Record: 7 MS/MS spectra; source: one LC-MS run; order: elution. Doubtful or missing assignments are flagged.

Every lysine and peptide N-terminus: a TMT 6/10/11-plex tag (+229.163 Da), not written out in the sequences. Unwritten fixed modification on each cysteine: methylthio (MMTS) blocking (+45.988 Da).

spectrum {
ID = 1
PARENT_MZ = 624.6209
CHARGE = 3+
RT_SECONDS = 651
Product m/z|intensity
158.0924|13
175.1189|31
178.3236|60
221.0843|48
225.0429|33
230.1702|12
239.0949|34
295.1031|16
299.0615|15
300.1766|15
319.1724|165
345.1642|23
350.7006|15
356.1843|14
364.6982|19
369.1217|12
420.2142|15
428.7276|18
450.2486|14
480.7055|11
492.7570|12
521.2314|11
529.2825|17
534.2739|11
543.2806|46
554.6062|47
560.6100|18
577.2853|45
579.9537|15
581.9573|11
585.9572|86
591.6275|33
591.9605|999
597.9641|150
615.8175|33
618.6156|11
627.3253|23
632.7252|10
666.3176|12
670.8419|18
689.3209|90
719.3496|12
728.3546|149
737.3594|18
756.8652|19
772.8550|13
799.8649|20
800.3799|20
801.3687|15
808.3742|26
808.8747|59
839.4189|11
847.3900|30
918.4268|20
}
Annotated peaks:
- y1 +R, 175.1189
- y3 +GS, 319.1724
- y5 +SD, 521.2314
- y7 +PA, 689.3209
- y7^2+, 345.1642
- y9 +GT, 847.3900
- y10 +A, 918.4268
- y13^2+ +REQ, 666.3176
- y1-NH3, 158.0924
- b4-H3PO4^2+, 300.1766
- b5-H3PO4^2+, 364.6982
- b6-H3PO4^2+, 428.7276
- b8-H3PO4^2+, 492.7570
- b9-H3PO4^2+, 543.2806
- b11-H3PO4^2+, 627.3253
- b12-H3PO4^2+, 670.8419
- b13-H3PO4^2+, 728.3546
- b14-H3PO4^2+, 756.8652
- b15-H3PO4^2+, 800.3799
- precursor-H3PO4^3+, 591.9605
- precursor-H2O^3+, 618.6156
- intact tag, 230.1702
Assignment: S[Phospho]GSREQAGTPASDGSR
Assignment confidence: toss-up
Runners-up: SGS[Phospho]REQAGTPASDGSR (long shot)

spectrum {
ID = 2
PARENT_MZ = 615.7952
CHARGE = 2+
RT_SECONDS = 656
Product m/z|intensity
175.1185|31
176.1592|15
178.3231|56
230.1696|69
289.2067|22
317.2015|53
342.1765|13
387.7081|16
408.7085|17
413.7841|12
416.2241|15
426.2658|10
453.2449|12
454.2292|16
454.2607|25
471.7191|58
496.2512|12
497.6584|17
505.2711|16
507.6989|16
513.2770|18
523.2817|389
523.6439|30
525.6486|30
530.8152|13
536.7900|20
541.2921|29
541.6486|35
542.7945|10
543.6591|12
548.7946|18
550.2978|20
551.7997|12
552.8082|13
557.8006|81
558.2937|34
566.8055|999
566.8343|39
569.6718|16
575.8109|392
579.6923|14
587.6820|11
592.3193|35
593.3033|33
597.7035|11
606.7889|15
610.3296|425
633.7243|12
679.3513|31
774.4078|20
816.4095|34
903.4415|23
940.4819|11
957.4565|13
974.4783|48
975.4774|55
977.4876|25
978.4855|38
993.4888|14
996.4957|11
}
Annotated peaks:
- y1 +R, 175.1185
- y4 +GPS, 416.2241
- y5 +P, 513.2770
- y6 +P, 610.3296
- b1 +S, 317.2015
- b2 +H, 454.2607
- y3-NH3, 342.1765
- y5-NH3, 496.2512
- y6-H2O, 592.3193
- y6-NH3, 593.3033
- y7-H3PO4, 679.3513
- y8-H3PO4, 816.4095
- y8-H3PO4^2+, 408.7085
- b3-H3PO4, 523.2817
- b6-H3PO4, 774.4078
- b6-H3PO4^2+, 387.7081
- a1, 289.2067
- a2, 426.2658
- precursor-H3PO4^2+, 566.8055
- precursor-H2O^2+, 606.7889
- intact tag, 230.1696
Assignment: SHS[Phospho]PPGPSR
Assignment confidence: near certain
Intensity explained: 64%

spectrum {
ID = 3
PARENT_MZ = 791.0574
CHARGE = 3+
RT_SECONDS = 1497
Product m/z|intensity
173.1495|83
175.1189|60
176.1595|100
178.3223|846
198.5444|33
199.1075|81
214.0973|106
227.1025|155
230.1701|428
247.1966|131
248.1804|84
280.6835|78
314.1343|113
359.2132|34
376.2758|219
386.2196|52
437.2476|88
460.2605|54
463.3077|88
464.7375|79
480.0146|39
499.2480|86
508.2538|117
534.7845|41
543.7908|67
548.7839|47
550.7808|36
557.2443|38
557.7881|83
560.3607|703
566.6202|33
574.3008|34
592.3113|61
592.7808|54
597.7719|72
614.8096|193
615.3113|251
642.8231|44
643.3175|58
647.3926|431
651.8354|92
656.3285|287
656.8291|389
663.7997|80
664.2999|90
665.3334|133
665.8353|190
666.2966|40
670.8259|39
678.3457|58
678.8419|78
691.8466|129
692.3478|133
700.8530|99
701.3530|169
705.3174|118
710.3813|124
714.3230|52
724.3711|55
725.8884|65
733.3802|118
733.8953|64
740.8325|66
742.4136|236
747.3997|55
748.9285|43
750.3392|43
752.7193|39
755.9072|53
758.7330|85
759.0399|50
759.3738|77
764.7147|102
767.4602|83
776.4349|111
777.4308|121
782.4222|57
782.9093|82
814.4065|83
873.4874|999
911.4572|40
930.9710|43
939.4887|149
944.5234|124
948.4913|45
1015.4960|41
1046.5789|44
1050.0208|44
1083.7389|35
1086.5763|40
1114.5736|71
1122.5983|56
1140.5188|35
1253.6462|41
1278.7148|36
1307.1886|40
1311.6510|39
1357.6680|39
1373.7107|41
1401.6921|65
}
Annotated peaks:
- y1 +K, 376.2758
- y2 +S, 463.3077
- y3 +P, 560.3607
- y3^2+, 280.6835
- y4 +S, 647.3926
- y5 +E, 776.4349
- y6 +P, 873.4874
- y6^2+, 437.2476
- y7 +A, 944.5234
- b7^2+, 557.2443
- b9^2+ +VN, 663.7997
- b10^2+ +T, 714.3230
- b6-H3PO4^2+, 464.7375
- b7-H3PO4, 1015.4960
- b7-H3PO4^2+, 508.2538
- b8-H3PO4, 1114.5736
- b8-H3PO4^2+, 557.7881
- b8-H2O^2+, 597.7719
- b9-H3PO4^2+, 614.8096
- b10-H3PO4^2+, 665.3334
- b10-H2O^2+, 705.3174
- b11-H3PO4^2+, 700.8530
- b11-H2O^2+, 740.8325
- int(PES), 314.1343
- intact tag, 230.1701
- b9-H3PO4^2+ 13C, 615.3113
- b9^2+ 13C, 664.2999
- b10-H3PO4^2+ 13C, 665.8353
- b11-H3PO4^2+ 13C, 701.3530
Assignment: SREQS[Phospho]ESVNTAPESPSK
Assignment confidence: likely
Runners-up: S[Phospho]REQSESVNTAPESPSK (long shot); SREQSES[Phospho]VNTAPESPSK (long shot)

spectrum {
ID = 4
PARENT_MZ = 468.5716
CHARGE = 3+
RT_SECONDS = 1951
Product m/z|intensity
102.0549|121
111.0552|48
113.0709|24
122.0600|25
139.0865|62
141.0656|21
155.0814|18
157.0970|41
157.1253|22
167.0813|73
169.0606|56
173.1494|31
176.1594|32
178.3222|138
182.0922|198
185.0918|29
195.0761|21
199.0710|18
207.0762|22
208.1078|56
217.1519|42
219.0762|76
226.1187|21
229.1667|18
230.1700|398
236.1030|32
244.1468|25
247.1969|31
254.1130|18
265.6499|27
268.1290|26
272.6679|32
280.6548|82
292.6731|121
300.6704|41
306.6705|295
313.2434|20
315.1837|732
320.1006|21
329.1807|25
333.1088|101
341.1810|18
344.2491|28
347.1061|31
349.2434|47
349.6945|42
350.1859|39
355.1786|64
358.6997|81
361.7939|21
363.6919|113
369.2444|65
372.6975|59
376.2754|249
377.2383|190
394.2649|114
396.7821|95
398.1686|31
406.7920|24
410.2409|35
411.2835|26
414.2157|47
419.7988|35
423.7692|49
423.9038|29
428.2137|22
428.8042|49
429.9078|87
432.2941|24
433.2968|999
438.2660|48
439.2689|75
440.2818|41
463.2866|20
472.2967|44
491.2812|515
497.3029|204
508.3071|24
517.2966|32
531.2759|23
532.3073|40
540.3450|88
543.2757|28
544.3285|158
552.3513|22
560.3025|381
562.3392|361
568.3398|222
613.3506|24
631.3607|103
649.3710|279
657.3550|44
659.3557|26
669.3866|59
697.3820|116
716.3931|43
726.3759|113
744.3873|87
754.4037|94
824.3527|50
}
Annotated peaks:
- y1 +K, 376.2754
- y2 +G, 433.2968
- y2^2+, 217.1519
- y3 +E, 562.3392
- y4 +S, 649.3710
- b1 +F, 377.2383
- b2 +N, 491.2812
- y3-H2O, 544.3285
- y3-H2O^2+, 272.6679
- y4-H2O, 631.3607
- b3-H3PO4, 560.3025
- b4-H3PO4, 657.3550
- b5-H3PO4, 744.3873
- b5-H2O, 824.3527
- a1, 349.2434
- a2, 463.2866
- E immonium, 102.0549
- intact tag, 230.1700
Assignment: FNS[Phospho]PSEGK
Assignment confidence: near certain
Intensity explained: 44%

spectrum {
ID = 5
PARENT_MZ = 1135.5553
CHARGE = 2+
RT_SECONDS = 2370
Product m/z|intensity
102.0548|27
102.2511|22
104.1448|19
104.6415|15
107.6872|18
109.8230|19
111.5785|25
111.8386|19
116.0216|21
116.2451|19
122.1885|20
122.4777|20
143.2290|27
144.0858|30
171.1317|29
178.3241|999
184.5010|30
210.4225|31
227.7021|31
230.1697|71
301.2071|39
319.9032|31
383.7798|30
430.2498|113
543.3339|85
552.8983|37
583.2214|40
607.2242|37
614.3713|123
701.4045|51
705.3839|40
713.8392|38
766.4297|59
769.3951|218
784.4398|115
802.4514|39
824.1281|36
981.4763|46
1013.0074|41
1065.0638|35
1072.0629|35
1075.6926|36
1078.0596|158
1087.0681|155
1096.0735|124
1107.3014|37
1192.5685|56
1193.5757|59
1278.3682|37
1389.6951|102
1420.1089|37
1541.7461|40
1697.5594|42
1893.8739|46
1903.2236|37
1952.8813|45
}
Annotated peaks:
- y6, 769.3951
- y8 +PD, 981.4763
- y10 +PN, 1192.5685
- b1 +A, 301.2071
- b2 +E, 430.2498
- b3 +L, 543.3339
- b4 +A, 614.3713
- b5 +S, 701.4045
- y17-NH3, 1952.8813
- b6-H3PO4, 784.4398
- E immonium, 102.0548
- intact tag, 230.1697
- y10 13C, 1193.5757
Assignment: AELAST[Phospho]PVPNPDHQESLR
Assignment confidence: near certain
Intensity explained: 28%

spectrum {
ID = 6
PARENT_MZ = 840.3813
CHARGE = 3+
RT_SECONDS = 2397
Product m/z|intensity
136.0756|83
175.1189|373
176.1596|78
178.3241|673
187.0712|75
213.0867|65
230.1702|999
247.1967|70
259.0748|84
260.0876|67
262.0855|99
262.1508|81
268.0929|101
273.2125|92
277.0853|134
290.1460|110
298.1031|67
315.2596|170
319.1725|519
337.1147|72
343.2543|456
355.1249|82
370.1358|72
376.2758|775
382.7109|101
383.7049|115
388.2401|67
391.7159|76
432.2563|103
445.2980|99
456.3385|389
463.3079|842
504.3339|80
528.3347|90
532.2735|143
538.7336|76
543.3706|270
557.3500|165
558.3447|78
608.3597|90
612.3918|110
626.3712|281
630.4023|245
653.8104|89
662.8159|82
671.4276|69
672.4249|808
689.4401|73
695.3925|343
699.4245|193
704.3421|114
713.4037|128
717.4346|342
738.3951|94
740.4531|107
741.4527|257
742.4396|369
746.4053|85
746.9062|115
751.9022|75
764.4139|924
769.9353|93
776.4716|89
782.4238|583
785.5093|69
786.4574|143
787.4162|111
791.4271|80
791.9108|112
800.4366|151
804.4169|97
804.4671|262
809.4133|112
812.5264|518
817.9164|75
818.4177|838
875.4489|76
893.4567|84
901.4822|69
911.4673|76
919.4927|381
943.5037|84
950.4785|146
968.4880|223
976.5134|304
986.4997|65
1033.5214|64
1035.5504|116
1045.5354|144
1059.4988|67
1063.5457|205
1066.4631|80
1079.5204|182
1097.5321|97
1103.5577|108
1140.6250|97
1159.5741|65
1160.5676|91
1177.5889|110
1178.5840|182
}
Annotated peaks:
- y1 +K, 376.2758
- y2 +S, 463.3079
- y3 +Y, 626.3712
- y4 +S, 713.4037
- y7 +GES[Phospho], 1066.4631
- b1 +I, 343.2543
- b2 +I, 456.3385
- b3 +S, 543.3706
- b4 +S, 630.4023
- b5 +S, 717.4346
- b6 +S, 804.4671
- b7 +D, 919.4927
- b8 +G, 976.5134
- b9 +S, 1063.5457
- b10 +N, 1177.5889
- y2-H2O, 445.2980
- y3-H2O, 608.3597
- y4-H2O, 695.3925
- y5-H3PO4, 782.4238
- y5-H3PO4^2+, 391.7159
- y6-H3PO4, 911.4673
- y7-H3PO4, 968.4880
- y8-H3PO4, 1097.5321
- b4-H2O, 612.3918
- b5-H2O, 699.4245
- b6-H2O, 786.4574
- b7-H2O, 901.4822
- b9-H2O, 1045.5354
- b10-H2O, 1159.5741
- b10-NH3, 1160.5676
- a1, 315.2596
- a5, 689.4401
- a6, 776.4716
- a9, 1035.5504
- int(SDG), 260.0876
- Y immonium, 136.0756
- intact tag, 230.1702
Assignment: IISSSSDGSNM[Oxidation]EGES[Phospho]SYSK
Assignment confidence: likely
Runners-up: IISSSSDGSNM[Oxidation]EGESS[Phospho]YSK (long shot)

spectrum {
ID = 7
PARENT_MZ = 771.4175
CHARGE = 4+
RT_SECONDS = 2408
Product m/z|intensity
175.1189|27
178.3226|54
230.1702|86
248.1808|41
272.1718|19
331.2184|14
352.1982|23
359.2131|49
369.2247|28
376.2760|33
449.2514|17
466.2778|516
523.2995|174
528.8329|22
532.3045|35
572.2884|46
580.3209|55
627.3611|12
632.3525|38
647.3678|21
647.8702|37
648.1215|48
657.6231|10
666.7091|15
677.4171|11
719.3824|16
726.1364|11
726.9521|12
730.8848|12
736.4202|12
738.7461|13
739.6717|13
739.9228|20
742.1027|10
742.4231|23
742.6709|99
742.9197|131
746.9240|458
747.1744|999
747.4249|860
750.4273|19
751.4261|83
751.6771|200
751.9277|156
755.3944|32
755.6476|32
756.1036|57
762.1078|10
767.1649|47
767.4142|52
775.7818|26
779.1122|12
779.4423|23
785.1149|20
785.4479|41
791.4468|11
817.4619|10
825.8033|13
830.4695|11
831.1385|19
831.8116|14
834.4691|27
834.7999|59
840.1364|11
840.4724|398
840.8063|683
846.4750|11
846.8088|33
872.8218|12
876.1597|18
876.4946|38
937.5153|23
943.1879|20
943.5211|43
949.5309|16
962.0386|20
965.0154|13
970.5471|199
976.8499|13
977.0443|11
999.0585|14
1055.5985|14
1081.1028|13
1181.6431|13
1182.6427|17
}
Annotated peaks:
- y1 +R, 175.1189
- y2 +P, 272.1718
- y3 +P, 369.2247
- y4 +P, 466.2778
- y10^2+, 572.2884
- b1 +E, 359.2131
- b5^2+, 528.8329
- b8^2+ +PLS, 677.4171
- b9^2+ +V, 726.9521
- b14^2+, 970.5471
- b14^3+, 647.3678
- b15^2+ +G, 999.0585
- b16^2+ +L, 1055.5985
- b17^3+ +R, 756.1036
- b18^3+ +S, 785.1149
- b19^3+ +P, 817.4619
- y3-NH3, 352.1982
- y4-NH3, 449.2514
- y6-H3PO4, 632.3525
- y7-H3PO4, 719.3824
- y10-H3PO4^2+, 523.2995
- y19-H3PO4^2+, 965.0154
- b14-NH3^2+, 962.0386
- a1, 331.2184
- precursor-H3PO4^4+, 746.9240
- precursor-NH3^4+, 767.1649
- intact tag, 230.1702
- precursor-H3PO4^4+ 13C, 747.1744
- precursor-H3PO4^4+ 13C2, 747.4249
- precursor-NH3^4+ 13C, 767.4142
- b18^3+ 13C, 785.4479
Assignment: EPSRKPLSVSPSTDGLRSPS[Phospho]PPPR
Assignment confidence: likely
Runners-up: EPSRKPLSVSPSTDGLRS[Phospho]PSPPPR (long shot)

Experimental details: The sample under study is from Mus musculus. Sample conditions: strain: C57BL/6J; material: quadriceps muscle; extract: TiO2 phosphopeptide enrichment (acetyl-lysine flow-through); sex: male; mixed groups: young, aged, aged + Corylin, pooled reference. Proteolytic enzyme: trypsin. Tandem mass spectra were obtained on Orbitrap Fusion Lumos.